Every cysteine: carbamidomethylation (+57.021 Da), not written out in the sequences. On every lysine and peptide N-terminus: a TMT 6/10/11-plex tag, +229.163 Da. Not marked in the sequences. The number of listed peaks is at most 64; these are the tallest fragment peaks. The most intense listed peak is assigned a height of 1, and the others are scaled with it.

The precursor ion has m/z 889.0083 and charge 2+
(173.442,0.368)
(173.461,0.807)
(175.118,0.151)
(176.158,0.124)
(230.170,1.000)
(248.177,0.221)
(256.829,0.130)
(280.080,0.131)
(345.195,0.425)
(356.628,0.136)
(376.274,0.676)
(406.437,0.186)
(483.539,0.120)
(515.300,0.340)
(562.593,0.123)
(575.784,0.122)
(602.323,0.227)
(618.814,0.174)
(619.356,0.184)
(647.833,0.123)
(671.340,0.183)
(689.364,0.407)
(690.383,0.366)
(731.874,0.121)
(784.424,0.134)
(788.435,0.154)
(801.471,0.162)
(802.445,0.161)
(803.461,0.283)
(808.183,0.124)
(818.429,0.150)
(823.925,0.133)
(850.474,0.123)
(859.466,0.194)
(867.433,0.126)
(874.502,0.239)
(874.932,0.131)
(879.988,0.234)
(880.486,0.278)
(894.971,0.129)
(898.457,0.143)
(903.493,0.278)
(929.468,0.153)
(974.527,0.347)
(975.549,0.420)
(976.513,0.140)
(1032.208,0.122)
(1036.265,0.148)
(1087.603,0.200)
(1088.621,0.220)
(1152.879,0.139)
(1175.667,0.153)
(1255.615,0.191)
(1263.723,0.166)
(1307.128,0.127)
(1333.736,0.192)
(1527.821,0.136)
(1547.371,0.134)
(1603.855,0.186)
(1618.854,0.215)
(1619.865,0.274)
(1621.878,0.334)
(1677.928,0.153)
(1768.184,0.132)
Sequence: DVASSITAIANEK
Match probability: 0.99
Mods: only the fixed ones
Chemical formula: C71[13C]8H135N17[15N]2O26
Monoisotopic mass: 1776.0035 Da
Bonds covered: 11 of 12
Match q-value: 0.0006
Neutral mass: 1776.002 Da
Residues the ladder does not order: N11-E12
What each peak is:
y1: 376.274
y3: 619.356
y4: 690.383
y5: 803.461
y6: 874.502
y7: 975.549
y8: 1088.621
y9: 1175.667
y11: 1333.736
b1: 345.195
b3: 515.300
b4: 602.323
b5: 689.364
b6: 802.445
b7: 903.493
b8: 974.527
b9: 1087.603
b5-18: 671.340
b6-18: 784.424
p-18^2+: 879.988
p-17^2+: 880.486
tag ion: 230.170

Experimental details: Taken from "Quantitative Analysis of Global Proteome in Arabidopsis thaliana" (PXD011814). Sample origin: Arabidopsis thaliana. The sample: material: seedling. Proteins were digested with trypsin. Fragment spectra were generated by HCD and measured on Q Exactive.